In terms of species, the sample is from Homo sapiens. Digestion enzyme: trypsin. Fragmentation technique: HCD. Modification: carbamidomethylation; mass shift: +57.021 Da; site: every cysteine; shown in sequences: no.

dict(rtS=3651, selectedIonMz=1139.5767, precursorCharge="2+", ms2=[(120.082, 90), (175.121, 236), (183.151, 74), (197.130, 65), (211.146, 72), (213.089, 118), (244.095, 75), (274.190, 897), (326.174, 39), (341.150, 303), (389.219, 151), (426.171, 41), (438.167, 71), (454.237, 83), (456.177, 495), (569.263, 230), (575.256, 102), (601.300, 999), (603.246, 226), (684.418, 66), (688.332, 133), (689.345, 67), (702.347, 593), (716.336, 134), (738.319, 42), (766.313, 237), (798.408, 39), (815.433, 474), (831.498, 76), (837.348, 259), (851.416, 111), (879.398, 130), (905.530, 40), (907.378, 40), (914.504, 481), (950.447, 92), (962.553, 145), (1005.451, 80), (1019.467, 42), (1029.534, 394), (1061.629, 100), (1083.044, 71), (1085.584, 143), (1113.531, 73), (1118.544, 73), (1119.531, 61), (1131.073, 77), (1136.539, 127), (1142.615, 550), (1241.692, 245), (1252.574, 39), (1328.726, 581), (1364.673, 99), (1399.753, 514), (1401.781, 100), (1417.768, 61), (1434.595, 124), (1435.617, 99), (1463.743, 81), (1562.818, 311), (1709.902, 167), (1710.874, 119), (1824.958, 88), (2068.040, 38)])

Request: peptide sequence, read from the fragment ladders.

In neutral form, the 2+ precursor at m/z 1139.5767 has a mass of 2277.139 Da.

Reading from the C-terminal end, the y series starts at water plus a proton (19.018):
y1 175.121: +156.103 = R
y2 274.190: +99.069 = V
y3 389.219: +115.029 = D
y5 601.300: +212.081 = a gap that could be D + P
y6 702.347: +101.047 = T
y7 815.433: +113.086 = L/I
y8 914.504: +99.071 = V
y9 1029.534: +115.030 = D
y10 1142.615: +113.081 = L/I
y11 1241.692: +99.077 = V
y12 1328.726: +87.034 = S
y13 1399.753: +71.027 = A
y14 1562.818: +163.065 = Y
y15 1709.902: +147.084 = F
Remainder from the last y ion to MH+: 568.24 = a gap that this step does not resolve

The b-ion series, read from the N-terminus, with a start of 1.007 (one proton):
b2 211.146: +210.139 = a gap that could be L/I + P
b3 326.174: +115.028 = D
b4 454.237: +128.063 = Q
b5 569.263: +115.026 = D
b6 716.336: +147.073 = F
b7 879.398: +163.062 = Y
b8 950.447: +71.049 = A
b ion 1136.539: +186.092 = a gap that could be W, or S + V

Together the steps give <210.139>DQDFYASVLDVLT<212.081>DVR, with each open stretch written as its mass. I and L are not distinguished.

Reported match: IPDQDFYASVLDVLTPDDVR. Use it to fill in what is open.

IP weighs 210.137, for the gap of 210.139.
PD weighs 212.080, for the gap of 212.081.
Calculated mass 2277.116 Da; observed 2277.139 Da.

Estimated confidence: near certain
Peak labels:
mz,ion
175.121,y1
274.190,y2
389.219,y3
601.300,y5
702.347,y6
815.433,y7
914.504,y8
1029.534,y9
1142.615,y10
1241.692,y11
1328.726,y12
1399.753,y13
1562.818,y14
1709.902,y15
1083.044,y19++
211.146,b2
326.174,b3
454.237,b4
569.263,b5
716.336,b6
879.398,b7
950.447,b8
1136.539,b10
1463.743,b13
798.408,y7-NH3
1019.467,b9-H2O
183.151,a2
1131.073,prec-NH3++
213.089,int PD
244.095,int DQ
341.150,int PDQ
426.171,int DFY
456.177,int PDQD
603.246,int PDQDF
766.313,int PDQDFY
120.082,imm F